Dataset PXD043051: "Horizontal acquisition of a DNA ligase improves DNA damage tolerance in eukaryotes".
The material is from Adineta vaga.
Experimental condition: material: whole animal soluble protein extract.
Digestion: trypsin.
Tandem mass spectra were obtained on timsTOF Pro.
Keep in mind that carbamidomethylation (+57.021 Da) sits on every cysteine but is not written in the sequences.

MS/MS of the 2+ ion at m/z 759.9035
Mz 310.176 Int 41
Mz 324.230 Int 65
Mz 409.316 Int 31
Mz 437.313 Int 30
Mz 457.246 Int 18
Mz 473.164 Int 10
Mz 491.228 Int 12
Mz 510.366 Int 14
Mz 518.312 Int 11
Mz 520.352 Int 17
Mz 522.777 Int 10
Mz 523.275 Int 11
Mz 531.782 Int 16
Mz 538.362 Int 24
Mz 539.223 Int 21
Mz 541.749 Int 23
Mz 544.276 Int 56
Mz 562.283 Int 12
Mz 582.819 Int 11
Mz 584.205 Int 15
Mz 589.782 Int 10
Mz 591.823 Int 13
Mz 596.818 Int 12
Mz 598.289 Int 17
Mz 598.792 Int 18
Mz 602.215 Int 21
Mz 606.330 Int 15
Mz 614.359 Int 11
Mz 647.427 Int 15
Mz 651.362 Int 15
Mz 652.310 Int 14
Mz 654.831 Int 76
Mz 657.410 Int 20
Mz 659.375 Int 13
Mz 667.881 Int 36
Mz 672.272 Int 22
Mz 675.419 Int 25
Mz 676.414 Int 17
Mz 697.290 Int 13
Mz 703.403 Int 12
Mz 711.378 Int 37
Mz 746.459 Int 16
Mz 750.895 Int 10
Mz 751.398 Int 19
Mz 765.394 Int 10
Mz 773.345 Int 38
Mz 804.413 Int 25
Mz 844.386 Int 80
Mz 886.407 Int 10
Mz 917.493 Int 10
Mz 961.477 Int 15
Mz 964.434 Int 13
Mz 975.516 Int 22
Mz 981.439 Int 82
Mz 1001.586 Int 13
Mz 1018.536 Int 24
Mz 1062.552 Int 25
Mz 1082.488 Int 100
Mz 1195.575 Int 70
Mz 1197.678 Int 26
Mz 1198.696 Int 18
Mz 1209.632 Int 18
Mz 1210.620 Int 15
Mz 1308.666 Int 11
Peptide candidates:
#1 PLIITHANDSFYK (prob. 0.99)
Modified residues: none
Precursor mass error: +3.0 ppm
Order not fixed by the main ion series: N8-D9, Y12-K13
Peak assignments: 310.176 -> y_2; 324.230 -> b_3; 409.316 -> a_4; 437.313 -> b_4; 457.246 -> y_3; 491.228 -> y_8 2+; 510.366 -> a_5; 520.352 -> b_5-H2O; 522.777 -> b_10-H2O 2+; 523.275 -> b_10-NH3 2+; 531.782 -> b_10 2+; 538.362 -> b_5; 541.749 -> y_9 2+; 544.276 -> y_4; 589.782 -> y_10-NH3 2+; 598.289 -> y_10 2+; 598.792 -> y_10 2+ iso1; 647.427 -> a_6; 654.831 -> y_11 2+; 657.410 -> b_6-H2O; 675.419 -> b_6; 711.378 -> y_12 2+; 746.459 -> b_7; 750.895 -> precursor-H2O 2+; 751.398 -> precursor-NH3 2+; 773.345 -> y_6; 844.386 -> y_7; 964.434 -> y_8-NH3; 975.516 -> b_9; 981.439 -> y_8; 1062.552 -> b_10; 1082.488 -> y_9; 1195.575 -> y_10; 1209.632 -> b_11; 1308.666 -> y_11